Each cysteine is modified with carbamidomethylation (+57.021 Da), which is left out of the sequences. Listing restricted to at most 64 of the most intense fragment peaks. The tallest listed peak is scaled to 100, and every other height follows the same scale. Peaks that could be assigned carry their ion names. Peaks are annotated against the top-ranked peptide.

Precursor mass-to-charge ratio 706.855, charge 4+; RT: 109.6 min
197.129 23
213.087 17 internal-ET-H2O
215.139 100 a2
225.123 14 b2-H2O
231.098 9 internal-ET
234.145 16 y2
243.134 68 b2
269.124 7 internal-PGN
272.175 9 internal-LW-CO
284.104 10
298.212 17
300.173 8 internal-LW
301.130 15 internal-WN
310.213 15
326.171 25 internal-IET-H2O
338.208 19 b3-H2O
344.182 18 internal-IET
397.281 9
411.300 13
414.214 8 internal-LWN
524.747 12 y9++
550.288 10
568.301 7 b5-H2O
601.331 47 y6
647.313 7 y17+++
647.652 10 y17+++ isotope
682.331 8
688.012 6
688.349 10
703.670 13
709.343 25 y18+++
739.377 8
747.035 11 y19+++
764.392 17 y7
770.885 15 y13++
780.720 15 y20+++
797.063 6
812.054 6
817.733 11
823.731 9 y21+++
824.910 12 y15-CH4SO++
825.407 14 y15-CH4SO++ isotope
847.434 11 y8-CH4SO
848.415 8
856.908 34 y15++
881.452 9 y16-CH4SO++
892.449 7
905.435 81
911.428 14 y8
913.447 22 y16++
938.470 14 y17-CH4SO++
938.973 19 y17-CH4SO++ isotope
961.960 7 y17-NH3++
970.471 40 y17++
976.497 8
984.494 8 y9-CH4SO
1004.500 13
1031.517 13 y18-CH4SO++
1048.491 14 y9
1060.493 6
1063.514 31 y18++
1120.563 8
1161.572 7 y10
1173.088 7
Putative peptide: ELIETLWNLGDHELLHM[Oxidation]YPGNVSK - 99%
PTMs: oxidation on M17 | Chemical formula: C127H194N32O39S | Matched intensity: 72% | From protein: DNA polymerase subunit gamma-2 (POLG2, Q9UHN1) | Location: 298-321 | Neutral mass: 2823.391 Da

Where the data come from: Material from Homo sapiens was analysed. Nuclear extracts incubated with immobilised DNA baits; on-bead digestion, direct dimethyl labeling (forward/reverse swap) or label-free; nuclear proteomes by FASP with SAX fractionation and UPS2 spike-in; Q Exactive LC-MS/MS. Experimental condition: method: label-free. The proteins were cleaved with trypsin. Fragmentation: HCD.